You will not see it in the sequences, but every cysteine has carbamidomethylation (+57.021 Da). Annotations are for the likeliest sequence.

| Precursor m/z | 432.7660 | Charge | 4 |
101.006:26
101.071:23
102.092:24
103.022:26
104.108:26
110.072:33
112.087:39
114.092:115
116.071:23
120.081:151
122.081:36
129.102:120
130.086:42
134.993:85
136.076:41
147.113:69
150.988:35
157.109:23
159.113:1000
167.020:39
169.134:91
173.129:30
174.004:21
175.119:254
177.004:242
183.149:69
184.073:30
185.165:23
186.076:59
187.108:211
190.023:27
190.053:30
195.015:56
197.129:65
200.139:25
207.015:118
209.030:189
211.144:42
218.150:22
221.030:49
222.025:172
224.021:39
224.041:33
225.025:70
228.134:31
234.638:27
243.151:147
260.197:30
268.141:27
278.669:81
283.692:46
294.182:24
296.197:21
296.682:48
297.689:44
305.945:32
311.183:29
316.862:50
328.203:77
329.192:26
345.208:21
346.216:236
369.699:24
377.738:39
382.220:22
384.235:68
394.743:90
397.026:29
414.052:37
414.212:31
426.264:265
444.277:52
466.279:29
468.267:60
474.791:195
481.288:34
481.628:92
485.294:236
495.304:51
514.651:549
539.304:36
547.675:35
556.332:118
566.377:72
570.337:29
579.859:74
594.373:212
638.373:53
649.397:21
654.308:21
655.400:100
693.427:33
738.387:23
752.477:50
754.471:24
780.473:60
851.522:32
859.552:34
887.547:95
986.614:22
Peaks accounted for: 175.119 -> y1, 130.086 -> y3(3+), 485.294 -> y4, 243.151 -> y4(2+), 556.332 -> y5, 278.669 -> y5(2+), 655.400 -> y6, 328.203 -> y6(2+), 754.471 -> y7, 377.738 -> y7(2+), 851.522 -> y8, 426.264 -> y8(2+), 474.791 -> y9(2+), 316.862 -> y9(3+), 579.859 -> y11(2+), 481.628 -> y13(3+), 514.651 -> y14(3+), 547.675 -> y15(3+), 187.108 -> b2, 570.337 -> b5, 780.473 -> b7, 157.109 -> y1-H2O, 468.267 -> y4-NH3, 234.638 -> y4-NH3(2+), 539.304 -> y5-NH3, 638.373 -> y6-NH3, 466.279 -> y9-NH3(2+), 649.397 -> y12-NH3(2+), 159.113 -> a2, 752.477 -> a7, 169.134 -> internal PV-CO, 183.149 -> internal PL-CO, 197.129 -> internal PV, 200.139 -> internal VQ-CO, 211.144 -> internal PL, 228.134 -> internal VQ, 294.182 -> internal PPV, 296.197 -> internal PVV, 311.183 -> internal PGR, 382.220 -> internal QRP, 384.235 -> internal VQR, 481.288 -> internal VQRP, 495.304 -> internal QRPL, 101.071 -> imm Q, 112.087 -> imm R-NH3
Peptide: SVVQRPLPPVVAPGRR - 99%
Modified residues: none
Residues whose order the peaks leave open: Q4-R5, P6-L7, G14-R15

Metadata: The analysed material came from Macrostomum lignano. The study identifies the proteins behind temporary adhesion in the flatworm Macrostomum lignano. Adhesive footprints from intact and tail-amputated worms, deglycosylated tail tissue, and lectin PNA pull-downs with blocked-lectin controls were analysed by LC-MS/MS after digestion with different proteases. Experimental condition: strain: DV1. Protease used: trypsin. Fragment spectra were generated by HCD and measured on Q Exactive.